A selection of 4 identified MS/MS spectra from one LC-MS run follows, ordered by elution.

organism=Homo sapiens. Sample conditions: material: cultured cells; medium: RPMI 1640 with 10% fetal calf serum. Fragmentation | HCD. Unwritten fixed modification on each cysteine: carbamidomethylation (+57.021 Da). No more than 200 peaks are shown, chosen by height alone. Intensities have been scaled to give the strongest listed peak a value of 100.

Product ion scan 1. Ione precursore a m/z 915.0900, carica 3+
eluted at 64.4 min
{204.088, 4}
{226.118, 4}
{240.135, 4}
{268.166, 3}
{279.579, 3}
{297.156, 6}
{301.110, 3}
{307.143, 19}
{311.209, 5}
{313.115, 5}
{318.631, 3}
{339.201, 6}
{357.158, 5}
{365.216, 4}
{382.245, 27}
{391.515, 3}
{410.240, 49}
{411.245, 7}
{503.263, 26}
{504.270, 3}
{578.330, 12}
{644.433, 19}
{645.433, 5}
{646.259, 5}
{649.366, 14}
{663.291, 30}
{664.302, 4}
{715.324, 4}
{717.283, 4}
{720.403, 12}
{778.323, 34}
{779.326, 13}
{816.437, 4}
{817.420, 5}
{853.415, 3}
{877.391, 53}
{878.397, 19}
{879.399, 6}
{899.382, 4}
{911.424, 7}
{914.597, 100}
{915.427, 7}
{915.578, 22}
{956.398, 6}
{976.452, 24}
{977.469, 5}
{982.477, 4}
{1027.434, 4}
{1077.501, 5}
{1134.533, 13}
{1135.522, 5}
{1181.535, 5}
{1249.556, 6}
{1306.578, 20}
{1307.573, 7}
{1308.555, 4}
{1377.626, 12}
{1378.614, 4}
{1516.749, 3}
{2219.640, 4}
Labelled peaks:
mz,ion
226.118,internal GPA
240.135,internal PAA
268.166,b3
297.156,internal GPAA
307.143,y2
311.209,a4
339.201,b4
357.158,internal CPV
382.245,a5
410.240,b5
411.245,b5 isotope
503.263,y4
504.270,y4 isotope
578.330,b7
649.366,b8
663.291,y5
720.403,b9
778.323,y6
779.326,y6 isotope
816.437,b10-H2O
817.420,b10-NH3
877.391,y7
878.397,y7 isotope
879.399,y7 2nd isotope
976.452,y8
1077.501,y9
1134.533,y10
1249.556,y11
1306.578,y12
1307.573,y12 isotope
1377.626,y13
Candidates, best first: {"LGPAAPAAANSSGDGGAAGDGTVVDCPVCK as its M+1 isotope": "fairly confident"}

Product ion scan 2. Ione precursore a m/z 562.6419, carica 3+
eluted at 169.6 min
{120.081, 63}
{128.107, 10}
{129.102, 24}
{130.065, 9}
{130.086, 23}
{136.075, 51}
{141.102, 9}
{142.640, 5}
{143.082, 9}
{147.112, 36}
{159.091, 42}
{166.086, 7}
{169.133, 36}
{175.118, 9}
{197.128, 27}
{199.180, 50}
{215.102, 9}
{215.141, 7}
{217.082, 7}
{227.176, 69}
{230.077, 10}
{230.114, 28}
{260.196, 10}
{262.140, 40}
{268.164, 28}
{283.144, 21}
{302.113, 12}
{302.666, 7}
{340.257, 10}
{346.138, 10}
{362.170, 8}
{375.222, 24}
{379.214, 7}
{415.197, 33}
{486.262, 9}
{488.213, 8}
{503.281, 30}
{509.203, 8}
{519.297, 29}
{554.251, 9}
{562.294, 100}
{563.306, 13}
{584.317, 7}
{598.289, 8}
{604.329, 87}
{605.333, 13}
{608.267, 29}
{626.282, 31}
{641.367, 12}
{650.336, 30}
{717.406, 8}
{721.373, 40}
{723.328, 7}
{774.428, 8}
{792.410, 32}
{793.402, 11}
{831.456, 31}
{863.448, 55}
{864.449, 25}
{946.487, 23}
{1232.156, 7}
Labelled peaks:
mz,ion
129.102,y1-H2O
130.086,y1-NH3
147.112,y1
159.091,imm(W)
199.180,a2
215.102,internal DV
227.176,b2
230.077,internal DGG
230.114,internal TQ
262.140,y2
302.113,internal WD
302.666,y5++
340.257,b3
375.222,y3
379.214,y7-NH3++
415.197,internal LWD
486.262,y4-NH3
503.281,y4
604.329,y5
605.333,y5 isotope
641.367,b5
717.406,y6
721.373,y13-H2O++
774.428,y7
831.456,y8
946.487,y9
Candidates, best first: {"ILLWDVDGGLTQIDK": "confident"}

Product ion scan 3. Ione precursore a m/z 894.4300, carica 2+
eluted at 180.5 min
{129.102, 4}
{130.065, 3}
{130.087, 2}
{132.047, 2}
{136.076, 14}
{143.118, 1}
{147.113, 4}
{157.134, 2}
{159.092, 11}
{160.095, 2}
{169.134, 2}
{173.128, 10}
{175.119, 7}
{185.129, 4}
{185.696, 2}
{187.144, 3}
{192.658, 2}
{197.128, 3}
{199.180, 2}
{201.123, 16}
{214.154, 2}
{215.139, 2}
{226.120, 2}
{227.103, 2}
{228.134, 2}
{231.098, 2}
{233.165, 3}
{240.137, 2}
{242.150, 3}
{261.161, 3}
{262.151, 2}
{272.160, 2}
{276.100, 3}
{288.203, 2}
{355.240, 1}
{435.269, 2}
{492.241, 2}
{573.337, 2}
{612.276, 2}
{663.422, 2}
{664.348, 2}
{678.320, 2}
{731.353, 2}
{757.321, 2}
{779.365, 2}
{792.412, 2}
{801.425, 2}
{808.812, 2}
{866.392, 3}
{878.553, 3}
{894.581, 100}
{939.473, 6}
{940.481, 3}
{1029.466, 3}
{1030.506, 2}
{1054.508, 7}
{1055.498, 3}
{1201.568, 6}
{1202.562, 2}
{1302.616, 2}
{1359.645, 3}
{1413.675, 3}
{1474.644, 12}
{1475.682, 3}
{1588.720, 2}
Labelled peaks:
mz,ion
173.128,a2
175.119,y1
201.123,b2
288.203,y2
435.269,y3
664.348,y5
792.412,y6
939.473,y7
940.481,y7 isotope
1054.508,y8
1201.568,y9
1202.562,y9 isotope
1302.616,y10
1359.645,y11
1474.644,y12
Candidates, best first: {"SLLN(deam)GTFDFQNDFLR": "confident"}

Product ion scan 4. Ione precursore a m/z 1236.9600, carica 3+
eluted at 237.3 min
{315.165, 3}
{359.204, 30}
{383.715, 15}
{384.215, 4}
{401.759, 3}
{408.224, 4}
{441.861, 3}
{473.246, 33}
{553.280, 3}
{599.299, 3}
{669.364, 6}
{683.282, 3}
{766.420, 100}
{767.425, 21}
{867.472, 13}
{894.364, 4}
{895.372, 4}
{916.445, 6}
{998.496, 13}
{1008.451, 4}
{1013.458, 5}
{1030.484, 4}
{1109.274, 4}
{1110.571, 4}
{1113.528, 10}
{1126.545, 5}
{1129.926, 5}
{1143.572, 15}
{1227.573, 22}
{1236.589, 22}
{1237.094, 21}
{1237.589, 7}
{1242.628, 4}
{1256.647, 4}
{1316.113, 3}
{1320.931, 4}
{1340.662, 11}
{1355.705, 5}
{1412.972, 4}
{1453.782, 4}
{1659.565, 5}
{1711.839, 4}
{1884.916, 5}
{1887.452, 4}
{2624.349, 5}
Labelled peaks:
mz,ion
315.165,internal QSV
359.204,y3
383.715,y7++
384.215,y7++ isotope
408.224,internal PPVN
473.246,y4
669.364,y6
766.420,y7
767.425,y7 isotope
867.472,y8
998.496,y9
1013.458,b9-NH3
1030.484,b9
1113.528,y10
1126.545,b10-NH3
1143.572,b10
1227.573,y11
1256.647,b11
1340.662,y12
1355.705,b12
1711.839,y16
Candidates, best first: {"ILNPDNSFEILVDQSVVNSGNLLNDMTPPVNPSR": "fairly confident"}